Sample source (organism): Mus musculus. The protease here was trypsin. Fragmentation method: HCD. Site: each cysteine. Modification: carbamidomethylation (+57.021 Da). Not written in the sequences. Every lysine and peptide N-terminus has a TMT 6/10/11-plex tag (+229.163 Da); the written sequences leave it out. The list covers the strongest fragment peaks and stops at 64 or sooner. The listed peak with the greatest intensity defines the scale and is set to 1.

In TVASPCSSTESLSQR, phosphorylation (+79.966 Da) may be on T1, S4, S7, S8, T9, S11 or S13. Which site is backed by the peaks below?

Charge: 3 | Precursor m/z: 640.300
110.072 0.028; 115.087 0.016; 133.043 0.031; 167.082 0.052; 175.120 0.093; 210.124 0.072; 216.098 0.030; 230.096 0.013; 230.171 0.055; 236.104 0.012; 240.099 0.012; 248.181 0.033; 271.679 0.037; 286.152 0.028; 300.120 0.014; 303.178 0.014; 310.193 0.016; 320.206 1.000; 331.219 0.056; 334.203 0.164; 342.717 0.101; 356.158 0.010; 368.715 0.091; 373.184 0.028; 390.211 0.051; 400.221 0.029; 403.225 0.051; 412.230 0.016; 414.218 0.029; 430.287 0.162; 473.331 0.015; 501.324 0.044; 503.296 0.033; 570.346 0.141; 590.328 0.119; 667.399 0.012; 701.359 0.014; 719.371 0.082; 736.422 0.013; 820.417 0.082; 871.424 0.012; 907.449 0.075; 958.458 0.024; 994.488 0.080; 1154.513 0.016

Site = S4; peptide = TVAS[Phospho]PCSSTESLSQR. S4 accounts for b1 at 331.219, b2 at 430.287 and b3 at 501.324, which T1 cannot do. The site that agrees with y9 at 994.488 and y10 at 1154.513 is S4 and not S7. y8 at 907.449, y9 at 994.488 and y10 at 1154.513 can be matched with the modification on S4, but not with it on S8.

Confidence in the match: 99%
Ion assignments:
430.287 → b2
570.346 → b4-H3PO4
590.328 → y5
175.120 → y1
719.371 → y6
820.417 → y7
994.488 → y9
907.449 → y8
331.219 → b1
230.171 → cleaved tag
390.211 → y3
501.324 → b3
503.296 → y4
133.043 → imm C(cam)
373.184 → y3-NH3
286.152 → y2-NH3
1154.513 → y10
473.331 → a3
701.359 → y6-H2O
303.178 → y2
667.399 → b5-H3PO4